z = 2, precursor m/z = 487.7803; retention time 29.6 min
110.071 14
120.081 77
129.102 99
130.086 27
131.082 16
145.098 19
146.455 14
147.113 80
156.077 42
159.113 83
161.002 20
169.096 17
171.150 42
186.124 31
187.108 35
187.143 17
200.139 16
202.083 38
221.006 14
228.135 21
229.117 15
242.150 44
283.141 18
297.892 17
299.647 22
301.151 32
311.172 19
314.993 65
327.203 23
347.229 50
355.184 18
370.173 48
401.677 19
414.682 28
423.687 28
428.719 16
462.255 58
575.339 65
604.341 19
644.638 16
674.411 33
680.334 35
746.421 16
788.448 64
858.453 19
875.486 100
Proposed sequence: VSNVLDSLK - 99%
Mods: none; Molecular formula: C42H75N11O15; Monoisotopic mass: 973.5444 Da; Neutral mass: 973.546 Da; Residues whose order the peaks leave open: S7-L8
Ion assignments: y1 (147.11); y3 (347.23); y4 (462.26); y5 (575.34); y6 (674.41); y7 (788.45); y8 (875.49); b2 (187.11); b3 (301.15); y1-H2O (129.10); y1-NH3 (130.09); y8-NH3 (858.45); b2-H2O (169.10); b3-H2O (283.14); a2 (159.11); int SN (202.08); int LD (229.12); int NVL (327.20)

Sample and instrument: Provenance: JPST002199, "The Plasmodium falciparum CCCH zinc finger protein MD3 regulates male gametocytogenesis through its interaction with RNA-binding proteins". The study asks how the CCCH zinc finger protein MD3 controls male gametocyte development in Plasmodium falciparum. Proximity labelling (BioID) of MD3 in gametocytes, followed by mass spectrometry of the biotinylated proteins, was used to map its interaction network. Conditions of this sample: organism: Plasmodium falciparum. Peptides were generated by digestion with trypsin. Fragmentation used: HCD.